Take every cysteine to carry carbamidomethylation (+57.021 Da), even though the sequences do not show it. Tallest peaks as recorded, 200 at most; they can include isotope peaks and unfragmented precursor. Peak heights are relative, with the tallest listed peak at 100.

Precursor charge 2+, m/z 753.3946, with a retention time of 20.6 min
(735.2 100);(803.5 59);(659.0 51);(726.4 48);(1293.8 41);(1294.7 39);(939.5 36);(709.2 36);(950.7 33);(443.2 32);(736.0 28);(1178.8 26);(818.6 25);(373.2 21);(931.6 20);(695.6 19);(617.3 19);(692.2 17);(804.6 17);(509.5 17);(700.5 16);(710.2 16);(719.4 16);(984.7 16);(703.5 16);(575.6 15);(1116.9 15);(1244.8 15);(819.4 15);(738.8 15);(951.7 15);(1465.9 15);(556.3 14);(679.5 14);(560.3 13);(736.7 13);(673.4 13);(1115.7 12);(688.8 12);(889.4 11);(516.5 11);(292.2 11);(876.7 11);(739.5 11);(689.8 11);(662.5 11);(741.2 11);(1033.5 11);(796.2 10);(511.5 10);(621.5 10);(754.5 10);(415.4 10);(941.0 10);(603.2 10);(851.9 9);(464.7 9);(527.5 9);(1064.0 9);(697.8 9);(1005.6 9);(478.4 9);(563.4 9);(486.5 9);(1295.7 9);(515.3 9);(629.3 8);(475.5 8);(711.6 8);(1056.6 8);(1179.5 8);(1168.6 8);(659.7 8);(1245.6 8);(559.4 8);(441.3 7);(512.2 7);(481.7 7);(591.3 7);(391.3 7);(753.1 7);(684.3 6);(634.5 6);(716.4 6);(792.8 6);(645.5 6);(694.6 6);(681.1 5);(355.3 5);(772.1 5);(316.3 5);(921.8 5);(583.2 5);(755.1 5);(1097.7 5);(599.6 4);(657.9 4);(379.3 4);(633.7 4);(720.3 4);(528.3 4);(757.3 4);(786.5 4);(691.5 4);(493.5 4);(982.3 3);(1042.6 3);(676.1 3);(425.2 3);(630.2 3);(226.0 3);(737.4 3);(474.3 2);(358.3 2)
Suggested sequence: IVDDLFDLALEDK [very strong, 99%]
PTMs: none
Calculated mass: 1504.7661 Da
Mass error: +5.7 ppm
Order taken from the database: I1-V2, A9-L10, D12-K13
Matched peaks:
  391.3 y3
  575.6 y5
  803.5 y7
  950.7 y8
  1178.8 y10
  1293.8 y11
  443.2 b4
  556.3 b5
  703.5 b6
  818.6 b7
  931.6 b8
  1115.7 b10
  1244.8 b11
  486.5 y4-H2O
  786.5 y7-NH3
  425.2 b4-H2O
  984.7 b9-H2O
  1097.7 b10-H2O
  415.4 a4
  804.6 y7 M+1
  819.4 b7 M+1
  951.7 y8 M+1
  1245.6 b11 M+1
  1294.7 y11 M+1

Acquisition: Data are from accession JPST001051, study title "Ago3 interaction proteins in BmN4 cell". The sample was sourced from Bombyx mori. Proteolytic enzyme: trypsin. Fragmentation was carried out by CID, with LTQ Orbitrap Velos as the instrument. Low-resolution MS/MS; allow 0.5 m/z on fragment masses.